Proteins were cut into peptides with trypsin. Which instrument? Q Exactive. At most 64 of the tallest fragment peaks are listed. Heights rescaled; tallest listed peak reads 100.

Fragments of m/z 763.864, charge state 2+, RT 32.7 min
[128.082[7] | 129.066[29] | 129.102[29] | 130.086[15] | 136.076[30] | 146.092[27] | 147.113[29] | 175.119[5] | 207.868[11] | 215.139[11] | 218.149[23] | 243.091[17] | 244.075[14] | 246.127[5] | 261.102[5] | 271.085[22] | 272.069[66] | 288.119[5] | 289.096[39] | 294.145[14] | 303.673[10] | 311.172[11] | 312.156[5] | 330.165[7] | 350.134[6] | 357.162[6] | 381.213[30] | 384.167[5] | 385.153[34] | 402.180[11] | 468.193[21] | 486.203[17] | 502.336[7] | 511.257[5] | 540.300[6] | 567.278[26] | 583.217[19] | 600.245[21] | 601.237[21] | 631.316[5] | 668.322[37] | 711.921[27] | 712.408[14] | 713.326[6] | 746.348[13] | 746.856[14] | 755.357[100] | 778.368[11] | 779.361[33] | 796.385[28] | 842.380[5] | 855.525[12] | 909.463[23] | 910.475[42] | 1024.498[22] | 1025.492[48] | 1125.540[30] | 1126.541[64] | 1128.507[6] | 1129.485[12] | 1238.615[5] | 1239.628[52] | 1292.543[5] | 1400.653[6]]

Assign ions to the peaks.
147.113,y1+
218.149,y2+
381.213,y3+
567.278,y5+
668.322,y6+
796.385,y7+
909.463,y8+
1024.498,y9+
1125.540,y10+
1238.615,y11+
289.096,b2+
402.180,b3+
129.102,y1-H2O+
130.086,y1-NH3+
778.368,y7-H2O+
779.361,y7-NH3+
271.085,b2-H2O+
272.069,b2-NH3+
384.167,b3-H2O+
385.153,b3-NH3+
486.203,b4-NH3+
600.245,b5-H2O+
601.237,b5-NH3+
713.326,b6-H2O+
842.380,b7-NH3+
1128.507,b10-H2O+
1129.485,b10-NH3+
1292.543,b11-NH3+
261.102,a2+
755.357,parent-NH3++
215.139,internal-LT
288.119,internal-TGE
312.156,internal-LTD-H2O
330.165,internal-LTD
350.134,internal-GEY
136.076,immonium Y

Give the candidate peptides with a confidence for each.
QC[Carbamidomethyl]LTDIQTGEYAK, probability 99%

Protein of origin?
Ketol-acid reductoisomerase (NADP(+)) (ilvC, A0A2S8ITY7, Burkholderia cepacia), residues 276 to 288 (shared; other genes: 2).

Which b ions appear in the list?
b2 and b3.